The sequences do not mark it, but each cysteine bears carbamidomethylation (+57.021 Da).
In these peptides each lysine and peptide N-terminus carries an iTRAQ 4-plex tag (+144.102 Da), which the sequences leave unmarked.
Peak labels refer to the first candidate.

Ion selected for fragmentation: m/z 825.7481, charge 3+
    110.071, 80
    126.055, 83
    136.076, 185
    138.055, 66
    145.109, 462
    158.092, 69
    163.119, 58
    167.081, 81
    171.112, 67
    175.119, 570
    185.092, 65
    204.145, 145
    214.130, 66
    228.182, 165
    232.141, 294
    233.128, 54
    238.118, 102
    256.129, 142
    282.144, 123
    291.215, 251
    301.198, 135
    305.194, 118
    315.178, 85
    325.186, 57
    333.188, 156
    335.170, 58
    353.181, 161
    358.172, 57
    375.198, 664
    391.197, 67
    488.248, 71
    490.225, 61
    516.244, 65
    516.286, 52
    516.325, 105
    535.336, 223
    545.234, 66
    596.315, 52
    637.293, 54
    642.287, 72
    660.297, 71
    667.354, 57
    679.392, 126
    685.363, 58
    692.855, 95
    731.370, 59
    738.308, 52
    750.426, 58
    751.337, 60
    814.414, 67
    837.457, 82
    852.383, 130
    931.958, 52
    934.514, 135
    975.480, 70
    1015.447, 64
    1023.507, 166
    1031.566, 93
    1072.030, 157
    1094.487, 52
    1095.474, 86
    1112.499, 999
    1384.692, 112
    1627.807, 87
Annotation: y1 = 175.119 | y3 = 375.198 | y4 = 490.225 | y5 = 637.293 | y6 = 751.337 | y7 = 852.383 | y8 = 1015.447 | y9 = 1112.499 | y10 = 1384.692 | y10++ = 692.855 | y13 = 1627.807 | y13++ = 814.414 | y17++ = 1023.507 | y18++ = 1072.030 | b1 = 232.141 | b2 = 333.188 | b6 = 685.363 | y1-NH3 = 158.092 | y3-NH3 = 358.172 | y9-H2O = 1094.487 | y9-NH3 = 1095.474 | b2-H2O = 315.178 | b5-H2O = 596.315 | b6-H2O = 667.354 | a1 = 204.145 | a2 = 305.194 | internal PS-H2O = 167.081 | internal PS = 185.092 | internal PSA-H2O = 238.118 | internal PSA = 256.129 | internal PPS = 282.144 | internal PPSA = 353.181 | internal PPSAY = 516.244 | internal GSVK = 516.325 | internal PYTNFD = 738.308 | imm. Y = 136.076 | whole tag = 145.109
Proposed peptides: {"STPPSAYGSVKPYTNFDAER": "99%"}
Calculated monoisotopic mass: 2474.2321 Da; Explained intensity: 71%; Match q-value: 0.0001; From protein: Annexin A2 (Anxa2, P07356); Taxon: Mus musculus; Stretches of unproven order: P4-A6, G8-V10, A18-E19

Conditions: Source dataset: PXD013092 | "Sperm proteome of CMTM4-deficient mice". The sample was prepared from Mus musculus. Sample conditions: material: sperm; itraq mix: Cmtm4 knockout and wild type. The digestion used trypsin. Spectra from Q Exactive.